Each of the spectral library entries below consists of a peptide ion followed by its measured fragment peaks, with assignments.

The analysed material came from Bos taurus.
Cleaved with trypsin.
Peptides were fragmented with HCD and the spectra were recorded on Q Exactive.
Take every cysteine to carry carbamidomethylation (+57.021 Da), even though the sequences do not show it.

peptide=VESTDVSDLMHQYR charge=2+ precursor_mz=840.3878
147.11 108
152.05 25
171.08 36
175.12 171 y1
199.07 30 internal-ES-H2O
201.12 314 a2
215.10 24 internal-DV
217.08 69 internal-ES
229.10 32
229.12 481 b2
243.11 29
244.16 57
261.15 23
262.14 36
283.17 31
286.10 71 internal-STD-H2O
298.14 47 b3-H2O
300.12 33
304.00 106
304.11 131 internal-STD
316.15 129 b3
331.23 26
338.18 173 y2
375.18 38
381.18 25
397.14 27
399.18 56 b4-H2O
403.18 56 internal-STDV
415.14 68
433.15 41 internal-ESTD
466.24 268 y3
470.62 24
485.17 26
496.20 60
499.10 25
502.24 24
504.22 48
507.77 29
514.21 105 b5-H2O
525.24 82 y8++
532.22 236 b5
567.26 24
574.78 113 y9++
586.27 45 y4-NH3
595.27 26
603.30 497 y4
613.27 59 b6-H2O
631.29 52 b6
632.29 81 y10++
674.29 28
682.82 115 y11++
683.31 81
689.08 44
708.32 37
708.81 39
711.63 28
717.32 62 y5-NH3
717.82 63 y12-NH3++
726.34 338 y12++
726.83 366 y12++ 13C
734.34 331 y5
781.84 49 y13-H2O++
790.85 149 y13++
812.37 32
813.86 27
822.37 97
831.37 135 prec-H2O++
831.88 158 prec-NH3++
833.36 29 b8
835.05 56
835.38 67
847.43 325 y6
849.41 27
946.42 39 b9
962.45 246 y7
964.44 33
990.93 35
1014.51 30
1032.46 44 y8-NH3
1049.48 999 y8
1148.55 264 y9
1150.54 54
1187.53 35
1214.53 53 b11
1232.45 29
1263.58 259 y10
1265.55 60
1342.58 53 b12
1364.63 140 y11
1365.62 85
1415.67 30
1434.62 35 y12-NH3
1451.68 244 y12
1453.63 69
1506.70 29
Confidence: firm

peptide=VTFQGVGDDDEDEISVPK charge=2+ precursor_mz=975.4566
147.11 277 y1
165.10 95
173.13 144 a2
183.11 99 b2-H2O
201.12 163 b2
205.10 158
216.00 347
216.03 228
218.15 73
221.13 69
226.16 166 y2-H2O
244.17 999 y2
244.19 65
247.11 68
249.12 90
265.12 100
276.13 858
285.16 71 internal-QGV
300.16 80
303.98 137
321.18 74
330.18 243 b3-H2O
331.24 103
333.16 93 internal-FQG
343.23 90 y3
347.21 278
357.25 65
365.22 145
375.21 189
377.18 121 internal-TFQ
404.23 119
430.27 254 y4
431.21 139
434.20 65 internal-TFQG
458.24 76 b4-H2O
476.25 120 b4
505.28 97 a5
515.26 103 b5-H2O
533.27 241 b5
543.36 63 y5
546.24 72
561.28 156
614.33 100 b6-H2O
632.34 86 b6
644.33 87
662.34 84
672.39 67 y6
716.34 69
732.32 77
780.32 87
788.83 178
792.87 91 y15-H2O++
801.86 76 y15++
802.36 86 y15++ 13C
832.92 102
833.43 152
854.74 144
855.07 121
861.36 98
868.40 80
875.41 142 y16++
913.41 66
921.44 75
926.42 94
932.39 102
934.93 91
943.93 121
944.45 80
950.45 67
966.94 131 prec-NH3++
972.44 66
1031.49 79 y9
1053.48 86
1117.49 135
1119.03 74
1146.53 110 y10
1147.52 98
1176.54 88
1213.99 69
1225.54 147
1226.52 77
1231.50 65
1232.50 79
1233.06 74
1261.56 125 y11
1281.57 227
1282.09 84
1289.52 324
1290.55 116
1318.56 852 y12
1320.59 114
1326.60 156
1363.64 64
1390.57 350
1417.64 157 y13
1474.65 484 y14
1512.67 122
1513.68 124
1576.64 246
1585.71 93 y15-NH3
Confidence: firm

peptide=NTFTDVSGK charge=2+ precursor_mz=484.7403
141.10 305
143.08 205
143.12 116
147.11 588 y1
155.08 112
169.13 232
171.08 318
171.11 130
173.13 412
175.12 433
183.11 192
185.09 101
185.16 143
186.12 171 y2-H2O
187.11 205 y2-NH3
187.14 136
188.10 511 a2
197.13 153
198.09 92 b2-H2O
199.07 93 b2-NH3
199.18 128
201.12 429
204.13 246 y2
215.14 138
216.10 292 b2
216.13 183
216.42 778
221.13 188
223.11 195
233.09 91
233.13 276
234.15 584
235.13 105
244.17 425
251.10 100
261.13 102
262.15 277
270.14 169
272.17 93
274.14 223 y3-NH3
286.15 121
288.20 512
291.17 462 y3
295.10 372
303.98 162
315.17 91
318.14 107
320.13 105
321.18 290
353.15 99
375.18 113
375.23 300
387.18 87
390.24 335 y4
415.72 111
440.29 99
444.21 164
452.24 142
453.22 335
466.23 339
475.24 113
475.73 202 prec-H2O++
476.23 221 prec-NH3++
492.25 170
505.26 227 y5
506.25 252
517.27 483
518.27 98
536.25 197
539.26 103
554.77 116
574.32 109
588.30 172 y6-H2O
590.31 143
591.31 149
592.31 157
606.31 999 y6
613.81 103
614.31 127
643.35 132
651.27 106
663.31 120
680.33 221
690.34 219
694.37 145
705.35 311
706.36 354
753.38 931 y7
755.32 96
767.37 762
796.38 106
797.38 114
820.43 129
828.41 147
830.43 151
840.40 167
856.39 123
864.41 140
868.41 263
878.40 106
Confidence: firm